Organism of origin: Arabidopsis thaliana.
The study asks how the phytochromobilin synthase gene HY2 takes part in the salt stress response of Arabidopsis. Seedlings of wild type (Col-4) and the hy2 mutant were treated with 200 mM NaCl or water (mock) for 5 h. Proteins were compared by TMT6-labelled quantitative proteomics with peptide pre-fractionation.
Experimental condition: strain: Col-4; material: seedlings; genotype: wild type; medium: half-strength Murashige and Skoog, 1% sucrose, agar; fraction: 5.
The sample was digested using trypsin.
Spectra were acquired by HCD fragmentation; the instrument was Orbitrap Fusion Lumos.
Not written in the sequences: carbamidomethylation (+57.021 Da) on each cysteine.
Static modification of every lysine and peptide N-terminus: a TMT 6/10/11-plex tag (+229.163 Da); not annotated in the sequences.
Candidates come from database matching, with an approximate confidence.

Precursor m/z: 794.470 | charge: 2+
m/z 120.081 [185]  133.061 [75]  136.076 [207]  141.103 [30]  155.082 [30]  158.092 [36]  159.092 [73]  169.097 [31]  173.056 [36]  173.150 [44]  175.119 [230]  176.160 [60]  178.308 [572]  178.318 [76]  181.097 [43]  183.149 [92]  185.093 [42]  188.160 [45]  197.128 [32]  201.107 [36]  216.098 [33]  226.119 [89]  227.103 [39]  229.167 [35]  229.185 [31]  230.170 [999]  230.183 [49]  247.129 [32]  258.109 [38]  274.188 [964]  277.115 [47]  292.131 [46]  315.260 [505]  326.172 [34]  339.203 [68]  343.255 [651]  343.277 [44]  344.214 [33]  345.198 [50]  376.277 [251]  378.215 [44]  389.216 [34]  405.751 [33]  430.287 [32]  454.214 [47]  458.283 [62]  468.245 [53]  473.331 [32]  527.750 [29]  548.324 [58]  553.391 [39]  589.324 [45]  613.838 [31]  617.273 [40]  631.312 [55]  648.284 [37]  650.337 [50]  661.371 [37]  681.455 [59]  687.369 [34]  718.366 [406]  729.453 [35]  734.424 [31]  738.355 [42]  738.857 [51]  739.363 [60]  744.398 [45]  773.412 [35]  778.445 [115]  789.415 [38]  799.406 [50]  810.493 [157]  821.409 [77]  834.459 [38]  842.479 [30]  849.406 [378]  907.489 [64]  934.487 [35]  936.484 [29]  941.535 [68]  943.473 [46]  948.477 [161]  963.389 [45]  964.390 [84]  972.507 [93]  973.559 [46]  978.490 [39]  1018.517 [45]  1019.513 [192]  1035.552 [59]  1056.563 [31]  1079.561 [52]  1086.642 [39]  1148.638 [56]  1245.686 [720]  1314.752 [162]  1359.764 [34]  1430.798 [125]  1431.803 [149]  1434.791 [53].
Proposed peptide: IPLQEYLLDVR (secure, 99%)
PTMs: only the fixed ones
Elemental formula: C71[13C]4H123N16[15N]O20
Monoisotopic mass: 1586.9235 Da
Share of listed intensity explained: 50%
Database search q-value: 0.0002
Neutral mass: 1586.925 Da
Stretches of unproven order: none
Annotation:
136.08  imm(Y)
158.09  y1-NH3
175.12  y1
230.17  tag ion
274.19  y2
315.26  a1
339.20  internal PLQ
343.26  b1
389.22  y3
468.25  internal PLQE
553.39  b3
631.31  internal PLQEY
681.46  b4
744.40  internal PLQEYL
778.45  y6
810.49  b5
907.49  y7
973.56  b6
1018.52  y8-NH3
1035.55  y8
1086.64  b7
1148.64  y9
1245.69  y10
1314.75  b9